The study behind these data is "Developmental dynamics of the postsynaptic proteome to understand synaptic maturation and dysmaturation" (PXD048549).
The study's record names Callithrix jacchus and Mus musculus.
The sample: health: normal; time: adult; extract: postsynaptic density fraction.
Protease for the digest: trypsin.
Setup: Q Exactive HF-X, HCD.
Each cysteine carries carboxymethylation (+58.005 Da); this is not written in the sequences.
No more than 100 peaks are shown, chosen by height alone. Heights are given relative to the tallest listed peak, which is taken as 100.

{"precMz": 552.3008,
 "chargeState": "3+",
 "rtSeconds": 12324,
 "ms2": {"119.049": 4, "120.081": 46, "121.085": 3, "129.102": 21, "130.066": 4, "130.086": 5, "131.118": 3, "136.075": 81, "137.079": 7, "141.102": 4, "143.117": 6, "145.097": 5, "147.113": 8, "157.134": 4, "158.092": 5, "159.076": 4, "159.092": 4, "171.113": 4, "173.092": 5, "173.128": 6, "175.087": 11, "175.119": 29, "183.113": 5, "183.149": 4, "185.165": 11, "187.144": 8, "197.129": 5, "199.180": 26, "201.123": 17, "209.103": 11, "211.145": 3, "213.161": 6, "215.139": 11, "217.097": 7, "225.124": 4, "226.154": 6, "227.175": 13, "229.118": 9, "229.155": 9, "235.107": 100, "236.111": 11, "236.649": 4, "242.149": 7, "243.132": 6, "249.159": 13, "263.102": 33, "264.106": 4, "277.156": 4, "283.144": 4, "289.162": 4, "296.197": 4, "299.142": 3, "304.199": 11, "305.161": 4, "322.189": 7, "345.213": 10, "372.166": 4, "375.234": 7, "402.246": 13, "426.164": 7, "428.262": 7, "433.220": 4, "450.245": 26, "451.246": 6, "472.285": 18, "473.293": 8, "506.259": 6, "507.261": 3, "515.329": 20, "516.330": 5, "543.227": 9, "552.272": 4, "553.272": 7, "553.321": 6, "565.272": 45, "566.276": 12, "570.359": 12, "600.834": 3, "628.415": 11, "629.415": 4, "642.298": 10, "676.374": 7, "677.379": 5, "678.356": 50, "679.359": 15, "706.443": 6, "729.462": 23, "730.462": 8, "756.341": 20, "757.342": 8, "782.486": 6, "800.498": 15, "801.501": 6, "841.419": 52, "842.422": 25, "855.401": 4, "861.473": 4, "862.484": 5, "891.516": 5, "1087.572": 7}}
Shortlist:
- AHYGNVNVATLLLNR - 0.90
PTMs: none
Elemental formula: C73H119N23O21
Precursor error: -8.8 ppm
Explained intensity: 26%
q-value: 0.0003
Observed mass: 1653.881 Da
Peptide ends: one end was not made by the enzyme
Fragment matches: y1 175.119, y2 289.162, y3 402.246, y4 515.329, y5 628.415, y6 729.462, y7 800.498, b2 209.103, b3 372.166, b5 543.227, b6 642.298, b7 756.341, b8 855.401, y1-NH3 158.092, y7-H2O 782.486, immonium Y 136.075, immonium Y 13C 137.079, y4 13C 516.330, y5 13C 629.415, y6 13C 730.462, b7 13C 757.342, y7 13C 801.501